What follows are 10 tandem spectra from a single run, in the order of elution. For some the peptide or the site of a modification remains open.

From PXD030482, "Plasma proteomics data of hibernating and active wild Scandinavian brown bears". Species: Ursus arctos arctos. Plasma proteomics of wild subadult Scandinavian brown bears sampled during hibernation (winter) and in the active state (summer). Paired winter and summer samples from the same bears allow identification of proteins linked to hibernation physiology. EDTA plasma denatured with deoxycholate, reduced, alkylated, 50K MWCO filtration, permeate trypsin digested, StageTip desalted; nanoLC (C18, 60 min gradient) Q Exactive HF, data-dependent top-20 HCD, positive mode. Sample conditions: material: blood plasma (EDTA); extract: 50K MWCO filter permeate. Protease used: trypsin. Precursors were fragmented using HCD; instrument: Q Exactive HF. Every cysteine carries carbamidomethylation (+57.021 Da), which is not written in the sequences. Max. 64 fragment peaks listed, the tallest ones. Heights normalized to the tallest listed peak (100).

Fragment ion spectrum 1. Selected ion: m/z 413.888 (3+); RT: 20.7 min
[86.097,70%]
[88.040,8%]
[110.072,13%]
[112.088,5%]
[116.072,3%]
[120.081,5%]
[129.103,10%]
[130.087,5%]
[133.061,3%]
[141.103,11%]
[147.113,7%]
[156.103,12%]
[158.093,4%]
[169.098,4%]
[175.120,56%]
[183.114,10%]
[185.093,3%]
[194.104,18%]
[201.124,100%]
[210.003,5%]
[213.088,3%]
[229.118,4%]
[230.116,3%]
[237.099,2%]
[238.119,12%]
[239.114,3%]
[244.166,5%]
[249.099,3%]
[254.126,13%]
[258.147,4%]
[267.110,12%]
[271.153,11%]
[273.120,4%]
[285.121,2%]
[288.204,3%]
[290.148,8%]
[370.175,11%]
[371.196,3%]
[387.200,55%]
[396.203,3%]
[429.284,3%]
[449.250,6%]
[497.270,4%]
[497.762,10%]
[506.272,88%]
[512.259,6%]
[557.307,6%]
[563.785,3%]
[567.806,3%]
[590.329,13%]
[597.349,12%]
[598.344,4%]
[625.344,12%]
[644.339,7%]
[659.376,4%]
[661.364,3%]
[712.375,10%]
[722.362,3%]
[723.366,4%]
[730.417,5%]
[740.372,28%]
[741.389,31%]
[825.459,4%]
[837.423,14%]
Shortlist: {"(+27.99)-VNTRPSGIPDR": "80%", "VNT(+27.99)RPSGIPDR": "5%", "none of these": "15%"}
The site of the modification is ambiguous.
Fragment annotation, assuming the first: 86.097 immonium L/I, 88.040 immonium D, 112.088 immonium R-NH3, 158.093 y1-NH3, 175.120 y1, 194.104 y3²⁺, 258.147 internal SGI, 273.120 y2-NH3, 290.148 y2, 370.175 y3-NH3, 371.196 y7²⁺, 387.200 y3, 449.250 y8²⁺, 557.307 y5, 644.339 y6, 712.375 a7, 722.362 b7-H2O, 740.372 b7, 741.389 y7

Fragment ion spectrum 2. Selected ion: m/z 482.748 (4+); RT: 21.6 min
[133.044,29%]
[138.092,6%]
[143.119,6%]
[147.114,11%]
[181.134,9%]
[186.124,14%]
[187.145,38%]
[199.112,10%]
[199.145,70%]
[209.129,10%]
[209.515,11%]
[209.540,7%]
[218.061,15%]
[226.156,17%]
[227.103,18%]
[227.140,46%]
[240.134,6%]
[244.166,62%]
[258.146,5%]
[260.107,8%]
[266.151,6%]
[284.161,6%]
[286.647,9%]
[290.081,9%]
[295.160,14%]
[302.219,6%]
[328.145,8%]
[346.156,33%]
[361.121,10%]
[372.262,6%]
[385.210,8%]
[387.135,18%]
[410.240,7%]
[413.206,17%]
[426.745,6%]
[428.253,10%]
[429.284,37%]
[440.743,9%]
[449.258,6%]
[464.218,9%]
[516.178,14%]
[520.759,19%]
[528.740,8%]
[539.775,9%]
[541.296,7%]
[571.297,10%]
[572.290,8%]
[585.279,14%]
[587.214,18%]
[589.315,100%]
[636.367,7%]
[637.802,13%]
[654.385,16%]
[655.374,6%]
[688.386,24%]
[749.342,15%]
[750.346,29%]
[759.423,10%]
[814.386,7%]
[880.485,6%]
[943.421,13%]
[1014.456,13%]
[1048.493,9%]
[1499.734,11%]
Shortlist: {"(+26.02)-VTGEKLPECEAVCGKPK": "80%", "none of these": "20%"}
Fragment annotation: 133.044 immonium C(cam), 147.114 y1, 186.124 internal GK, 199.145 a2, 209.129 b2-H2O, 218.061 internal CG, 226.156 y2-H2O, 227.103 internal PE, 227.140 b2, 240.134 internal EK-H2O, 244.166 y2, 258.146 internal EK, 260.107 internal VC, 266.151 b3-H2O, 284.161 b3, 286.647 y5-NH3²⁺, 290.081 internal EC, 295.160 y5²⁺, 346.156 internal CGK, 361.121 internal CEA, 372.262 y3, 385.210 a4, 387.135 internal PEC, 413.206 b4, 428.253 internal GEKL, 429.284 y4, 440.743 b8²⁺, 516.178 internal PECE, 520.759 b9²⁺, 541.296 b5, 572.290 y5-NH3, 585.279 b10²⁺, 587.214 internal PECEA, 589.315 y5, 636.367 b6-H2O, 637.802 y11²⁺, 654.385 b6, 688.386 y6, 750.346 b13²⁺, 759.423 y7, 814.386 y14-NH3²⁺, 880.485 b8, 1048.493 y9

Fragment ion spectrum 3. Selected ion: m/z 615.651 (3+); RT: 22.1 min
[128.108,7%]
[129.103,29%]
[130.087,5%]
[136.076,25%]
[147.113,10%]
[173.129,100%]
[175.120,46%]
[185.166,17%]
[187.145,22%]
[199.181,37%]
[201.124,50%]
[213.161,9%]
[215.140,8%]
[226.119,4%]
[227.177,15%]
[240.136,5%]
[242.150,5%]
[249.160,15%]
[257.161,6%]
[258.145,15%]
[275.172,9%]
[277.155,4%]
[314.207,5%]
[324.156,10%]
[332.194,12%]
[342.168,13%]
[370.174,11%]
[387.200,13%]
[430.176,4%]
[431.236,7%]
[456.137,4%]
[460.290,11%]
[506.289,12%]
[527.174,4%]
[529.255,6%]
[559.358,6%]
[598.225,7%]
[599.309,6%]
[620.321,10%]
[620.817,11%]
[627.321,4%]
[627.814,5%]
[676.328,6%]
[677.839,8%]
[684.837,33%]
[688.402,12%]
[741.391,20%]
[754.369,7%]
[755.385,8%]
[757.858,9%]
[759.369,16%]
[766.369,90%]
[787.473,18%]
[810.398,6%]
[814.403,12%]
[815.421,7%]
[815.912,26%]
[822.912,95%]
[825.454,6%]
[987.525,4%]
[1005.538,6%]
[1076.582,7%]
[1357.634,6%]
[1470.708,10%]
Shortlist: {"TIIYN(+0.98)NNNRPSGIPDR": "50%", "TIIYNNNN(+0.98)RPSGIPDR": "15%", "TIIYNN(+0.98)NNRPSGIPDR": "15%", "TIIYNNN(+0.98)NRPSGIPDR": "10%"}
The site of the modification is ambiguous.
Fragment annotation, assuming the first: 136.076 immonium Y, 175.120 y1, 187.145 a2, 215.140 b2, 240.136 internal SGI-H2O, 258.145 internal SGI, 370.174 y3-NH3, 387.200 y3, 620.321 y11²⁺, 620.817 y11²⁺ 13C, 627.321 y6-NH3, 677.839 y12²⁺, 741.391 y7, 759.369 y13²⁺, 815.912 y14²⁺

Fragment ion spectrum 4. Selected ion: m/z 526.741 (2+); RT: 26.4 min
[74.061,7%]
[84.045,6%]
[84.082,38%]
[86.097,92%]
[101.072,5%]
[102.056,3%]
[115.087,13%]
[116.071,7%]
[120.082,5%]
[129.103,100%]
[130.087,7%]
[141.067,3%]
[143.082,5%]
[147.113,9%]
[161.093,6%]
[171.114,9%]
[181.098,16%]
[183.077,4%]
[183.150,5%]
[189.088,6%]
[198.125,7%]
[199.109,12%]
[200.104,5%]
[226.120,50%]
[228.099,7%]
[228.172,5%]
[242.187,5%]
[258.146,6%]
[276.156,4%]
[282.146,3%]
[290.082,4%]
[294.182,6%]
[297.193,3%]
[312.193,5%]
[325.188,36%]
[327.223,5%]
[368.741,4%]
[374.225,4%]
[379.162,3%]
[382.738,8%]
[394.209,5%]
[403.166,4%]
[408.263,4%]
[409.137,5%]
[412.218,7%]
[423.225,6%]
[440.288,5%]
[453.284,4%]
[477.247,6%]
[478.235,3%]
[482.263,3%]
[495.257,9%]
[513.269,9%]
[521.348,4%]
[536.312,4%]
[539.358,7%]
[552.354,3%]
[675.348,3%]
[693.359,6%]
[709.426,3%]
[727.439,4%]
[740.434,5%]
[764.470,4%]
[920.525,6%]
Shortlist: {"(+26.02)-SNCELFEK": "75%", "none of these": "25%"}
Fragment annotation: 84.045 immonium E-H2O, 84.082 immonium K-NH3, 86.097 immonium L/I, 102.056 immonium E, 120.082 immonium F, 129.103 y1-H2O, 130.087 y1-NH3, 147.113 y1, 200.104 a2, 228.099 b2, 258.146 y2-H2O, 276.156 y2, 403.166 internal CEL, 423.225 y3, 536.312 y4

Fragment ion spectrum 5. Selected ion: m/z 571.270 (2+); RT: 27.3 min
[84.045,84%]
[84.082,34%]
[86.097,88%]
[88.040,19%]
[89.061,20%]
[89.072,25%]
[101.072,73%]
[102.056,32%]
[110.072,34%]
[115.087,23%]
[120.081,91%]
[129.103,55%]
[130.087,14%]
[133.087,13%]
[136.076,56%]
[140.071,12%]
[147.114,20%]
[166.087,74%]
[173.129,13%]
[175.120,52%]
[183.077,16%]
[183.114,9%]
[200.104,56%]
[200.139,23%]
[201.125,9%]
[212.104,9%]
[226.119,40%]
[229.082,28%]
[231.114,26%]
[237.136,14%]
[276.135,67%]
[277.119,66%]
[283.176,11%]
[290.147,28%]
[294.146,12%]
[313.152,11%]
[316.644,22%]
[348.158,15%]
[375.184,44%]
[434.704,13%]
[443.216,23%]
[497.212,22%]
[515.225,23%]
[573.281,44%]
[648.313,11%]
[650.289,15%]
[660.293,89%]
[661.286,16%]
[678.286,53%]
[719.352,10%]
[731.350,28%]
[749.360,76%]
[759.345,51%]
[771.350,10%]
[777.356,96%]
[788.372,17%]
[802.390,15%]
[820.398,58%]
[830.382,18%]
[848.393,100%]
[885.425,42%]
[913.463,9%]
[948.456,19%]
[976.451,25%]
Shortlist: {"EGGRDYVAQF": "99%"}
Monoisotopic mass: 1140.5200 Da | Specificity: one end was not made by the enzyme
Fragment annotation: 84.045 immonium E-H2O, 88.040 immonium D, 101.072 immonium Q, 102.056 a1, 120.081 immonium F, 136.076 immonium Y, 166.087 y1, 276.135 y2-H2O, 277.119 y2-NH3, 294.146 y2, 348.158 y3-NH3, 497.212 b5-H2O, 515.225 b5, 650.289 a6, 678.286 b6, 749.360 a7, 759.345 b7-H2O, 777.356 b7, 820.398 a8, 830.382 b8-H2O, 848.393 b8, 948.456 a9, 976.451 b9

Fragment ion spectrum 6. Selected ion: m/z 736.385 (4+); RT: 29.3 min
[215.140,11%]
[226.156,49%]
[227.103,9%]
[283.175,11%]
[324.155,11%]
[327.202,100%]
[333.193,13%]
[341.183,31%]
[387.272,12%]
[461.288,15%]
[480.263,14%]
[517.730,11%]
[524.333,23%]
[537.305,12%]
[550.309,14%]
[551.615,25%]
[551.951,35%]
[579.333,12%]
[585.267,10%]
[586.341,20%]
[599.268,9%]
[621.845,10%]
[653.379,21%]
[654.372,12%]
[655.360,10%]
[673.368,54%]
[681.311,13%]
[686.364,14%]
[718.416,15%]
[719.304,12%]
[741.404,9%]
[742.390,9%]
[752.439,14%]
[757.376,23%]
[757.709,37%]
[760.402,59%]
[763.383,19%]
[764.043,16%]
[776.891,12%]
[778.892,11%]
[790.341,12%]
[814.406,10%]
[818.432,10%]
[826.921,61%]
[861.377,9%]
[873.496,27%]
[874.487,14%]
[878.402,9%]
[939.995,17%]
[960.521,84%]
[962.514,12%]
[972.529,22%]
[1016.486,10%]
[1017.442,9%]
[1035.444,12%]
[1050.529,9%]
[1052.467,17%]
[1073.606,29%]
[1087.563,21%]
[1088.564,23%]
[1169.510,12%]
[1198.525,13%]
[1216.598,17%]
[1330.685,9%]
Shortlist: {"TRLQSSSVTLYISEVQLNTM(+15.99)AGASVNR isolated at M+1": "60%", "none of these": "40%"}
Fragment annotation: 537.305 b10²⁺, 586.341 b5, 655.360 b6-H2O, 673.368 b6, 742.390 b7-H2O, 760.402 b7, 960.521 b9, 1073.606 b10

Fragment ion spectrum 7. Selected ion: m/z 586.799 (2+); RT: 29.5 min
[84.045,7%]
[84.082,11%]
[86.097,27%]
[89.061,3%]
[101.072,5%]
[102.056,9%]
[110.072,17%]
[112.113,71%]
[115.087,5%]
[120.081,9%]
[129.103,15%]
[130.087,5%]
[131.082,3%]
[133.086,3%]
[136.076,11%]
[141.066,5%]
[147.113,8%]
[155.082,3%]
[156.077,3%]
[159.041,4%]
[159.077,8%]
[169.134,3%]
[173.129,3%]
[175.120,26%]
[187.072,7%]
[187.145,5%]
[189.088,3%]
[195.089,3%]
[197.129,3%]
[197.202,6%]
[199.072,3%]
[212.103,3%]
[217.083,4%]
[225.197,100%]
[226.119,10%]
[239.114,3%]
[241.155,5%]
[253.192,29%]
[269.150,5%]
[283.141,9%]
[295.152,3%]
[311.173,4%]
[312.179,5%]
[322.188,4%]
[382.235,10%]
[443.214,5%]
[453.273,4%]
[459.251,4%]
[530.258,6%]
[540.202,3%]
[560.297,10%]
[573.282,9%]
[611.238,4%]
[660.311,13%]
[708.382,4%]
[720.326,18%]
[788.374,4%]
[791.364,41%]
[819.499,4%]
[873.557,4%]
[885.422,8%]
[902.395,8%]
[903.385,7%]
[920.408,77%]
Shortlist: {"(+26.02)-LLEACTFHR": "40%", "none of these": "60%"}
Fragment annotation: 84.045 immonium E-H2O, 86.097 immonium L/I, 102.056 immonium E, 110.072 immonium H, 112.113 a1, 120.081 immonium F, 175.120 y1, 225.197 a2, 253.192 b2, 295.152 y2-NH3, 312.179 y2, 382.235 b3, 453.273 b4, 459.251 y3, 560.297 y4, 720.326 y5, 791.364 y6, 902.395 y7-H2O, 903.385 y7-NH3, 920.408 y7

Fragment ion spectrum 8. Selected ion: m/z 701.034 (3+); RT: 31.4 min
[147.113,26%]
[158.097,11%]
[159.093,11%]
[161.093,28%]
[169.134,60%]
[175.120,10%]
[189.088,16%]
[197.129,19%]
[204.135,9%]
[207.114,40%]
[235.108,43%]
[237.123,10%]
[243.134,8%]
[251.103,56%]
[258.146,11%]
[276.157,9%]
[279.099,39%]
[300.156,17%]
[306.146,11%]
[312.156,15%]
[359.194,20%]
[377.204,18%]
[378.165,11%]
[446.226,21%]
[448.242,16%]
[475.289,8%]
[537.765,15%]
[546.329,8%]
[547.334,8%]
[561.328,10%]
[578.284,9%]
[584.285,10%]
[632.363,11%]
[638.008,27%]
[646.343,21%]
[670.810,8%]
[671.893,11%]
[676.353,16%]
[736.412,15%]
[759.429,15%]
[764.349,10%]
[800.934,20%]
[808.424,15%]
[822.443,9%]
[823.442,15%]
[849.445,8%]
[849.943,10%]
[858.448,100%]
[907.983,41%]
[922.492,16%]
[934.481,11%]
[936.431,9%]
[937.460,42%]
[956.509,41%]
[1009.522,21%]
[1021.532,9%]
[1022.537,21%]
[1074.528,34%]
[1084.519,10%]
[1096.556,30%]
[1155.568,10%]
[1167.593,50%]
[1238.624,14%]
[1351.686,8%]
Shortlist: {"TSPVDEEALREQLALATEK isolated at M+1": "99%"}
Monoisotopic mass: 2099.0746 Da
Fragment annotation: 147.113 y1, 161.093 a2, 189.088 b2, 258.146 a3, 276.157 y2, 312.156 internal PVD, 359.194 y3-H2O, 377.204 y3, 448.242 y4, 561.328 y5, 632.363 y6, 638.008 y17³⁺, 671.893 y12²⁺, 736.412 y13²⁺, 800.934 y14²⁺, 849.445 y15-H2O²⁺, 849.943 y15-H2O²⁺ 13C, 858.448 y15²⁺, 907.983 y16²⁺, 956.509 y17²⁺

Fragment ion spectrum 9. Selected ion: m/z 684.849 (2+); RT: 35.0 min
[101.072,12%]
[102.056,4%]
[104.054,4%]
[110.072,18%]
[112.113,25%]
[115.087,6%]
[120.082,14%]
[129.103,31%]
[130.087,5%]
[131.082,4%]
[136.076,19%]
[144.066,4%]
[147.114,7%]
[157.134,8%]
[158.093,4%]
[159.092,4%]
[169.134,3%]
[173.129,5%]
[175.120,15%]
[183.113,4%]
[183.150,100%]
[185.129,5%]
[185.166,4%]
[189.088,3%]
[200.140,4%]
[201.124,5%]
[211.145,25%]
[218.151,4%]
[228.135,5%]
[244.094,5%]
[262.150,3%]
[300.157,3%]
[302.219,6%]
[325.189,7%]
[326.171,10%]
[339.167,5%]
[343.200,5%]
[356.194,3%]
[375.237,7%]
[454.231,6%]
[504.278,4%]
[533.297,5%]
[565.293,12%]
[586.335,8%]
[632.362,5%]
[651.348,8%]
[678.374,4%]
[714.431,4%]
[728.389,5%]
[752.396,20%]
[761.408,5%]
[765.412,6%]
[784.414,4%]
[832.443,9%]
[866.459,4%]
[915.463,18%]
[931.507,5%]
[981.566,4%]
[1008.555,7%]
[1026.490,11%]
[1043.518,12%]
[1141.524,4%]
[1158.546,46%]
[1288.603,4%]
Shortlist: {"(+26.02)-AIDQYTFELSR": "70%", "none of these": "30%"}
Fragment annotation: 101.072 immonium Q, 102.056 immonium E, 120.082 immonium F, 136.076 immonium Y, 158.093 y1-NH3, 173.129 internal LS-CO, 175.120 y1, 183.113 internal LS-H2O, 183.150 a2, 201.124 internal LS, 211.145 b2, 244.094 internal DQ, 262.150 y2, 326.171 b3, 375.237 y3, 454.231 b4, 504.278 y4, 651.348 y5, 752.396 y6, 915.463 y7, 1026.490 y8-NH3, 1043.518 y8, 1141.524 y9-NH3, 1158.546 y9

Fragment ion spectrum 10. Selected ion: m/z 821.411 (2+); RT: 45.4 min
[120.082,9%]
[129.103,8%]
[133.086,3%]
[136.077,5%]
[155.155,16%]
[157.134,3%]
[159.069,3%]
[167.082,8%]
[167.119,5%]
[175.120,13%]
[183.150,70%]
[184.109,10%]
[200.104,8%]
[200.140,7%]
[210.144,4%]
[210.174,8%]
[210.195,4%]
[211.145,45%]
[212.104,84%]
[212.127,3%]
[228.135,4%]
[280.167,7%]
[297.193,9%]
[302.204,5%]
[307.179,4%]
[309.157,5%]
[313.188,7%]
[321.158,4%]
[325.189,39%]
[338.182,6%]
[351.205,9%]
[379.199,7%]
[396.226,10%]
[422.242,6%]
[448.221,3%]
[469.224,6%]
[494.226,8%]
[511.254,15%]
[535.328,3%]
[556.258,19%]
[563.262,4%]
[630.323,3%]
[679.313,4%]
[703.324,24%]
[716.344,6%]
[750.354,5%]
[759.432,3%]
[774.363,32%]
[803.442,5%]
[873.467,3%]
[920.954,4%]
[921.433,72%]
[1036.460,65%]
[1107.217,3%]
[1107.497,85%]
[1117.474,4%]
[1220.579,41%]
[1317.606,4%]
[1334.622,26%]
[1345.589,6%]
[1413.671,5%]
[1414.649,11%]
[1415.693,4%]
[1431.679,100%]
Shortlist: {"(+26.02)-IAPNLADFAFSMYR": "80%", "none of these": "20%"}
Fragment annotation: 120.082 immonium F, 136.077 immonium Y, 175.120 y1, 183.150 a2, 184.109 internal PN-CO, 200.140 internal NL-CO, 211.145 b2, 212.104 internal PN, 228.135 internal NL, 321.158 y2-NH3, 325.189 internal PNL, 338.182 y2, 396.226 internal APNL, 422.242 b4, 469.224 y3, 511.254 internal PNLAD, 535.328 b5, 556.258 y4, 703.324 y5, 716.344 y12²⁺, 774.363 y6, 921.433 y7, 1036.460 y8, 1107.497 y9, 1220.579 y10, 1317.606 y11-NH3, 1334.622 y11, 1413.671 y12-H2O, 1414.649 y12-NH3, 1431.679 y12